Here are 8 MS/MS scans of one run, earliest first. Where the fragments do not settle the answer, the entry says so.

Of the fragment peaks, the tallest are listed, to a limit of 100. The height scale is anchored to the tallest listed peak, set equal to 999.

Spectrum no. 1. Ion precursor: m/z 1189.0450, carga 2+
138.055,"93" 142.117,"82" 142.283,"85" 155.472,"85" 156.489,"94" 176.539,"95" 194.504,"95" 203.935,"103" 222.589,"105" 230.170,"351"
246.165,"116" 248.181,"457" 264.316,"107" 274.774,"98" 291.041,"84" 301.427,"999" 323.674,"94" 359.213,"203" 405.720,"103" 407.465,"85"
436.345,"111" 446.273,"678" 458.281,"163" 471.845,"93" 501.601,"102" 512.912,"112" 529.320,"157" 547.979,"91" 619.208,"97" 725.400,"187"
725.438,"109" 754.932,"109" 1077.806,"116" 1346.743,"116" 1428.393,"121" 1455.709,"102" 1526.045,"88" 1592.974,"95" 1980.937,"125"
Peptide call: [+229.1629]-EVAM[+15.9949]PDGTMQMESYDGTLR at M+1 0.20; alternatively [+229.1629]-EVAMPDGTM[+15.9949]QMESYDGTLR at M+1 0.20; alternatively [+229.1629]-EVAMPDGTMQM[+15.9949]ESYDGTLR at M+1 0.15
Ions assigned for the leading candidate: intact tag 230.170; b1 359.213; y4 446.273; b2 458.281; b3 529.320

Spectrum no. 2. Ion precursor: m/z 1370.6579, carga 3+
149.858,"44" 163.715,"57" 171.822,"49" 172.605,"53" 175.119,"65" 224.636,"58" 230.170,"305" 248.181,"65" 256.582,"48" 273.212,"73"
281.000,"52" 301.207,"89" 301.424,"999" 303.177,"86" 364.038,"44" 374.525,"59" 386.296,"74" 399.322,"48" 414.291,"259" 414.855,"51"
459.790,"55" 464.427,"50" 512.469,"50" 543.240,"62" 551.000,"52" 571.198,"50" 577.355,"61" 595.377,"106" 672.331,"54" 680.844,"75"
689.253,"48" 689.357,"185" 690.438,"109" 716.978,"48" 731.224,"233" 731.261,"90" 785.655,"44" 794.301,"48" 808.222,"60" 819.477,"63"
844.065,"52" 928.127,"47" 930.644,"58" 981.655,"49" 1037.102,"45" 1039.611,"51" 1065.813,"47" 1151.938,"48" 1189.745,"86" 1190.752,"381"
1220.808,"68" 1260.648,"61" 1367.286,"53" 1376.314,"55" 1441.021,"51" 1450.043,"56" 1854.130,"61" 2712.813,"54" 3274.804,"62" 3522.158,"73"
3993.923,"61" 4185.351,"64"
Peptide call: [+229.1629]-ALYLEPSDGVSPTQETGEAQSQDDERSALDVASEQR at M+2 0.85
Modified residues: a TMT 6/10/11-plex tag on the N-terminus
Ions assigned: y1 175.119; intact tag 230.170; a1 273.212; b1 301.207; y2 303.177; a2 386.296; b2 414.291; internal PSDGVS 543.240; b3 577.355; y6-NH3 672.331; y12++ 680.844; y6 689.357; b4 690.438; b5 819.477

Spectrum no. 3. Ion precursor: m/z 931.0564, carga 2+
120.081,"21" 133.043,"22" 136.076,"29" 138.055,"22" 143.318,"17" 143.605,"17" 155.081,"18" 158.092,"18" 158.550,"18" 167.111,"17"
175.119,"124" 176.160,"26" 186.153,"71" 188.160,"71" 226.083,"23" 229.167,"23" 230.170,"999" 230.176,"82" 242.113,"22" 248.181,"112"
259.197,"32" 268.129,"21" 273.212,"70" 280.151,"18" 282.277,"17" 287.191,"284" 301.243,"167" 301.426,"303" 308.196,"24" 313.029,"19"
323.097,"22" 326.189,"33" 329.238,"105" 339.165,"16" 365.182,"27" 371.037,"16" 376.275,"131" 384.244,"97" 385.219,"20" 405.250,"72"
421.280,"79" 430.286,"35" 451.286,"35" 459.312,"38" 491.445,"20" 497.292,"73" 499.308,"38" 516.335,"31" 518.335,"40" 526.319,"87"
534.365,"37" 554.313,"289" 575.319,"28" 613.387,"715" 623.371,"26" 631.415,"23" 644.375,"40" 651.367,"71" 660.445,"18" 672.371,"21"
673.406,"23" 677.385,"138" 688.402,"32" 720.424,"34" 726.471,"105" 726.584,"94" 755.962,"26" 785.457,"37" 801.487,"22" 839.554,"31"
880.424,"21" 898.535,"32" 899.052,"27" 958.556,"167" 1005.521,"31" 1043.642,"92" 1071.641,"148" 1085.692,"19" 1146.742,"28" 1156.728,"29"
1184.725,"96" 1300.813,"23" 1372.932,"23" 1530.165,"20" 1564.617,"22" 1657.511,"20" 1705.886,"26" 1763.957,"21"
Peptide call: [+229.1629]-GPP[+15.9949]GPPPLILP[+15.9949]GMK[+229.1629] 0.55; alternatively [+229.1629]-GPP[+15.9949]GPPPLILPGM[+15.9949]K[+229.1629] 0.15
Ions assigned for the leading candidate: intact tag 230.170; a1 259.197; internal PP[+15.9949]G 268.129; b1 287.191; internal PPL 308.196; internal PP[+15.9949]GP 365.182; y1 376.275; b2 384.244; internal PPPL 405.250; internal PPLI 421.280; b3 497.292; internal PPPLI 518.335; a4 526.319; internal PPLIL 534.365; b4 554.313; internal P[+15.9949]GPPPL 575.319; a5 623.371; internal PPPLIL 631.415; b5 651.367; y4 677.385; b8 958.556; a9 1043.642; b9 1071.641; a10 1156.728; b10 1184.725

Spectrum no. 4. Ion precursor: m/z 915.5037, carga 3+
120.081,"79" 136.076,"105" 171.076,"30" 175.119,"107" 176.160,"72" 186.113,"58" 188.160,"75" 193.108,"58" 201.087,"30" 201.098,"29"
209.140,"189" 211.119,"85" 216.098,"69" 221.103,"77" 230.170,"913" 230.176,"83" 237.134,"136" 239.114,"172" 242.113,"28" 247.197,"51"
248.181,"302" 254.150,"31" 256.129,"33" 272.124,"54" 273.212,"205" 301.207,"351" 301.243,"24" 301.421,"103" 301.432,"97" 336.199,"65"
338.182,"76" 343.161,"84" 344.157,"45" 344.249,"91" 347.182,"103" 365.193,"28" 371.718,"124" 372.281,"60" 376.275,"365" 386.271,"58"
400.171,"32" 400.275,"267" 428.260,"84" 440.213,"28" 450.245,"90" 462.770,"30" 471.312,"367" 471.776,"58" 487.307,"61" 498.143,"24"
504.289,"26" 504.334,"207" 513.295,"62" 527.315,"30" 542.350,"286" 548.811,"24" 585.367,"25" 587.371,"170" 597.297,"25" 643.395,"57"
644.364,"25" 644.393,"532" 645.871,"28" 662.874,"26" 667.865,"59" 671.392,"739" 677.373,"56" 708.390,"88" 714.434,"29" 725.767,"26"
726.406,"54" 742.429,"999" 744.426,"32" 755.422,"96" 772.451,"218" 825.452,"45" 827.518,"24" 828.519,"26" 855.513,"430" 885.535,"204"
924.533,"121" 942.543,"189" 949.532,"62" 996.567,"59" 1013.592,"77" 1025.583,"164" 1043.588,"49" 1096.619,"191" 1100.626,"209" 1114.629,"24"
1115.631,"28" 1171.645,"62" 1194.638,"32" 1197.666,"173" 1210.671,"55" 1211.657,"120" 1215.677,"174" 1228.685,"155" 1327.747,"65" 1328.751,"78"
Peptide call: [+229.1629]-AVAAEALSTATHVQSQLQGM[+15.9949]QK[+229.1629] at M+1 0.98
Modified residues: a TMT 6/10/11-plex tag on the N-terminus, oxidation on M20 and a TMT 6/10/11-plex tag on K22
Ions assigned: internal AE 201.087; internal HV-CO 209.140; internal TH-CO 211.119; internal QS 216.098; internal TH-H2O 221.103; intact tag 230.170; internal HV 237.134; internal TH 239.114; internal AAE 272.124; a1 273.212; b1 301.207; internal THV 338.182; internal AAEA 343.161; internal QSQ 344.157; internal HVQ 365.193; a2 372.281; y1 376.275; b2 400.275; b3 471.312; y2-NH3 487.307; y2 504.334; b4 542.350; y3-CH4SO 587.371; a5 643.395; y4-CH4SO 644.393; b12-H2O++ 667.865; b5 671.392; y4 708.390; a6 714.434; b13++ 726.406; b6 742.429; y5-CH4SO 772.451; a7 827.518; a7 13C 828.519; b7 855.513; y6-CH4SO 885.535; b8-H2O 924.533; b8 942.543; y6 949.532; y7-CH4SO 1013.592; b9-H2O 1025.583; b9 1043.588; b10-H2O 1096.619; y8-CH4SO 1100.626; b10 1114.629; b10 13C 1115.631; b11-H2O 1197.666; b11 1215.677; y9-CH4SO 1228.685; y10-CH4SO 1327.747; y10-CH4SO 13C 1328.751

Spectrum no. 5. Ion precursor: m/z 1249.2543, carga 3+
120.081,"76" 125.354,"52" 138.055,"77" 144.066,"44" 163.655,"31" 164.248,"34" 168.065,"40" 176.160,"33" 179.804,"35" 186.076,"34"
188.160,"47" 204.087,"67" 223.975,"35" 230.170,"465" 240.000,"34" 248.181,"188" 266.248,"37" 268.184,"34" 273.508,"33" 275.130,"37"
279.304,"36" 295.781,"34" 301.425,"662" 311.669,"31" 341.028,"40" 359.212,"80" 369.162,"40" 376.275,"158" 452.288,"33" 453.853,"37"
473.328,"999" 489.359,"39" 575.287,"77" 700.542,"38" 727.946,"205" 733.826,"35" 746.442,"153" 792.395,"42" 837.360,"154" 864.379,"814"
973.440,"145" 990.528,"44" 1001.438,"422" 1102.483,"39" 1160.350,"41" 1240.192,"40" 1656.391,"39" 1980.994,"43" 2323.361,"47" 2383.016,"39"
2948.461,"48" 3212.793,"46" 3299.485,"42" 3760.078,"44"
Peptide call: [+229.1629]-ESESSDHPPM[+15.9949]VSEEDISVGYSTFQDC[+57.0215]LPK[+229.1629] at M+1 0.55; alternatively [+229.1629]-ESESSDHP[+15.9949]PMVSEEDISVGYSTFQDC[+57.0215]LPK[+229.1629] at M+1 0.15; alternatively [+229.1629]-ESESSDHPP[+15.9949]MVSEEDISVGYSTFQDC[+57.0215]LPK[+229.1629] at M+1 0.15
Ions assigned for the leading candidate: imm. F 120.081; intact tag 230.170; b1 359.212; y1 376.275; y2 473.328; b3 575.287; y4 746.442; b6 864.379; a7 973.440; b7 1001.438; y27 3299.485

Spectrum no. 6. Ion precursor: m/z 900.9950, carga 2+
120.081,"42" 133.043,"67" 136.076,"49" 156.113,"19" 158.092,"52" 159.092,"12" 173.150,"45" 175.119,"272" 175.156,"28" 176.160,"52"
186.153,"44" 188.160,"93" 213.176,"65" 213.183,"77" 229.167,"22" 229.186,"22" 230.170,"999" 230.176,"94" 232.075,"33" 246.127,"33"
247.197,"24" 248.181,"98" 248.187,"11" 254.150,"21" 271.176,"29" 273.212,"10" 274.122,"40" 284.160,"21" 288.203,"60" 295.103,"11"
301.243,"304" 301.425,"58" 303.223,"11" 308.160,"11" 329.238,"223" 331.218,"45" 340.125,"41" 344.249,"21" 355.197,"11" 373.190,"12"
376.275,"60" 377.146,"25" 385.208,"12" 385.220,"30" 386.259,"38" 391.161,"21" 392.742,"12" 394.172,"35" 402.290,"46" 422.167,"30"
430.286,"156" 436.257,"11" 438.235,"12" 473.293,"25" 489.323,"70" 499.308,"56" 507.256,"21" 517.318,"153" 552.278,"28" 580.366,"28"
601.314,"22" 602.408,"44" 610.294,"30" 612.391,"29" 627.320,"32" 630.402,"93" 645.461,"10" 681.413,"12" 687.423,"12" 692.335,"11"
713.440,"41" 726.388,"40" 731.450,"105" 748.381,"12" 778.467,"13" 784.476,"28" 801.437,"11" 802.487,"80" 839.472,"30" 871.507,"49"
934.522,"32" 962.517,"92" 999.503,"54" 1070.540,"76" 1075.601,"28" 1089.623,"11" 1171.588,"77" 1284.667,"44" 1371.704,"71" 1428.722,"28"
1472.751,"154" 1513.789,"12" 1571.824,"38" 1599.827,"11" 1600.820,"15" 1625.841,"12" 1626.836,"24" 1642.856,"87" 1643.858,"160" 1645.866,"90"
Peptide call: [+229.1629]-VTSLTAC[+57.0215]LVNQN[-17.0265]LR 0.45; alternatively [+229.1629]-VTSLTAC[+57.0215]LVN[-17.0265]QNLR 0.25
Ions assigned for the leading candidate: imm. C(cam) 133.043; y1-NH3 158.092; y1 175.119; intact tag 230.170; internal AC[+57.0215] 232.075; internal C[+57.0215]L-CO 246.127; y2-NH3 271.176; internal C[+57.0215]L 274.122; y2 288.203; a1 301.243; b1 329.238; internal NQN[-17.0265] 340.125; internal C[+57.0215]LV 373.190; y3 385.220; a2 402.290; b2 430.286; a3 489.323; b3-H2O 499.308; b3 517.318; a4 602.408; y5-NH3 610.294; b4-H2O 612.391; y5 627.320; b4 630.402; b5-H2O 713.440; y6 726.388; b5 731.450; b6-H2O 784.476; b6 802.487; y7 839.472; a7 934.522; b7 962.517; y8 999.503; y9 1070.540; b8 1075.601; y10 1171.588; y11 1284.667; y12 1371.704; y13 1472.751; b12 1513.789

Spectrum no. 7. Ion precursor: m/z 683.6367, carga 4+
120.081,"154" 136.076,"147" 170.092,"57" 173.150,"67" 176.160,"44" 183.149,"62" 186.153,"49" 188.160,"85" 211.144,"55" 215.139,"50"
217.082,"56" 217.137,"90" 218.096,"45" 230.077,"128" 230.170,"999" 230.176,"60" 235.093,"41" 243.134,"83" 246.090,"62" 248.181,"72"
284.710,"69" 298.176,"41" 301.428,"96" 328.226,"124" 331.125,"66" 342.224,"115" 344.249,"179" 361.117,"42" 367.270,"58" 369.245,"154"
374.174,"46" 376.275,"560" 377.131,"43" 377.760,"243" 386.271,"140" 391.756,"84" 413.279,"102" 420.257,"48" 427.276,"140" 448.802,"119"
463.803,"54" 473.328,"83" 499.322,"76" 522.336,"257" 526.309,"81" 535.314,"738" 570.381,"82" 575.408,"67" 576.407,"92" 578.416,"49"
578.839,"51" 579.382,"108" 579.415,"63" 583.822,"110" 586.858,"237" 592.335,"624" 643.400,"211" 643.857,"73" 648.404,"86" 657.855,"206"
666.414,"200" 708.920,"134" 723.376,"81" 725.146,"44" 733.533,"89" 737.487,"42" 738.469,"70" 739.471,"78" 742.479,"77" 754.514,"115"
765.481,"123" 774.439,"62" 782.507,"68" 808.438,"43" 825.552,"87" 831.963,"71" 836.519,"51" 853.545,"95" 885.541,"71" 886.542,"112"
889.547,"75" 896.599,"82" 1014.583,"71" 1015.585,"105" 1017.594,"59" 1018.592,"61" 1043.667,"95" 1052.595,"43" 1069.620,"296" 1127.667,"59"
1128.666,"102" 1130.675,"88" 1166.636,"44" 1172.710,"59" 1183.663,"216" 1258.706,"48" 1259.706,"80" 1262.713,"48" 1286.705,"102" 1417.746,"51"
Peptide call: [+229.1629]-RPLSVATDNMMLEFYK[+229.1629]K[+229.1629] at M+1 0.99
Modified residues: a TMT 6/10/11-plex tag on the N-terminus, a TMT 6/10/11-plex tag on K16 and a TMT 6/10/11-plex tag on K17
Ions assigned: imm. F 120.081; imm. Y 136.076; internal PL-CO 183.149; internal PL 211.144; internal LE-CO 215.139; internal TD 217.082; internal NM-CO 218.096; internal DN 230.077; intact tag 230.170; internal LE 243.134; internal NM 246.090; internal PLS 298.176; internal TDN 331.125; b4++ 342.224; internal DNM 361.117; y2++ 367.270; internal MLE 374.174; y1 376.275; internal NMM 377.131; b1 386.271; b5++ 391.756; b6++ 427.276; y3++ 448.802; y4++ 522.336; b8-H2O++ 526.309; b8++ 535.314; b3-NH3 579.382; b9-NH3++ 583.822; y5++ 586.858; b9++ 592.335; y6++ 643.400; b10++ 657.855; b4-NH3 666.414; y7++ 708.920; b11++ 723.376; y2 733.533; a5 754.514; b5-NH3 765.481; y8++ 774.439; b5 782.507; a6 825.552; b6-NH3 836.519; b6 853.545; y3 896.599; y4 1043.667; b8-NH3 1052.595; b8 1069.620; b9-NH3 1166.636; y5 1172.710; b9 1183.663

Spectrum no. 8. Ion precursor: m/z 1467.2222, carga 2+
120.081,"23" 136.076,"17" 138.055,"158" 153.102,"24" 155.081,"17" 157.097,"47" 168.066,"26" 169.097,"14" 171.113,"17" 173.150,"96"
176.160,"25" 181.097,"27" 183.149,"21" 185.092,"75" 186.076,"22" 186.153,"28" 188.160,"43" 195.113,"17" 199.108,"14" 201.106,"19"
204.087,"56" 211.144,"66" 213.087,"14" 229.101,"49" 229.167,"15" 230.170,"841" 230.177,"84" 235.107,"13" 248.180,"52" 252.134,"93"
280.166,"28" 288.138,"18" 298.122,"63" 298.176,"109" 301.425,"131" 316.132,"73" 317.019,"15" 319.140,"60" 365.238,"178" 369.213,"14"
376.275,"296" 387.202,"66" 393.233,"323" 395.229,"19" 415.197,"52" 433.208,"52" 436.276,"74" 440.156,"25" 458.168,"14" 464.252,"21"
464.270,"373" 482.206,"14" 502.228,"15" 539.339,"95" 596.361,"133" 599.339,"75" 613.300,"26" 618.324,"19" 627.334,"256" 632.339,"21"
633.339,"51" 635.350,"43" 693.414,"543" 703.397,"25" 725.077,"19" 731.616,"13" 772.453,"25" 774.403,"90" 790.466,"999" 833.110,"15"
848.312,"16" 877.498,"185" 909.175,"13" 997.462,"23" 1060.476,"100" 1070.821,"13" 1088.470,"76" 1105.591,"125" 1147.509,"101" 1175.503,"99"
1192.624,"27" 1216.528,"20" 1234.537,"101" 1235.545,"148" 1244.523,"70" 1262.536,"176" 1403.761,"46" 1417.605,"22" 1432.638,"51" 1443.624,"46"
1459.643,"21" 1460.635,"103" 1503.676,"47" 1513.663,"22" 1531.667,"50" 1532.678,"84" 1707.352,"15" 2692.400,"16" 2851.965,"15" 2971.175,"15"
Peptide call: [+229.1629]-YAYFN[-17.0265]GC[+57.0215]SSPTAPLSPMSPPGYK[+229.1629] 0.75
Ions assigned: imm. F 120.081; imm. Y 136.076; internal PG 155.081; internal SP-CO 157.097; internal AP 169.097; internal PT-CO 171.113; internal PT-H2O 181.097; internal PL-CO 183.149; internal SP 185.092; internal PP 195.113; internal PT 199.108; internal PM-CO 201.106; internal PL 211.144; internal PM 229.101; intact tag 230.170; internal AY 235.107; internal PPG 252.134; internal PLS-H2O 280.166; internal SPM-H2O 298.122; internal PLS 298.176; internal SPM 316.132; a1 365.238; internal APLS 369.213; y1 376.275; b1 393.233; internal PLSP 395.229; internal PPGY 415.197; a2 436.276; b2 464.270; y2 539.339; y3 596.361; a3 599.339; internal PLSPMS 613.300; b3 627.334; y4 693.414; b4 774.403; y5 790.466; y6 877.498; a7 1060.476; b7 1088.470; y8 1105.591; a8 1147.509; b8 1175.503; y9 1192.624; a9 1234.537; a9 13C 1235.545; b9-H2O 1244.523; b9 1262.536; a11 1432.638; b11 1460.635; a12 1503.676; b12-H2O 1513.663; b12 1531.667; b12 13C 1532.678

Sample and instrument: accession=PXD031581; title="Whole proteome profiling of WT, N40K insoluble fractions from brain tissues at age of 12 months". The sample originates from Mus musculus. Insoluble proteome of hippocampus from 12-month-old wild-type and N40K transgenic mice (splicing-related Alzheimer's disease model) was profiled to find protein changes in insoluble fractions. Samples were TMT-multiplexed and fractionated by basic pH reverse-phase chromatography before LC-MS/MS. Enzyme used for proteolysis: trypsin. Data were collected with HCD fragmentation on Q Exactive HF.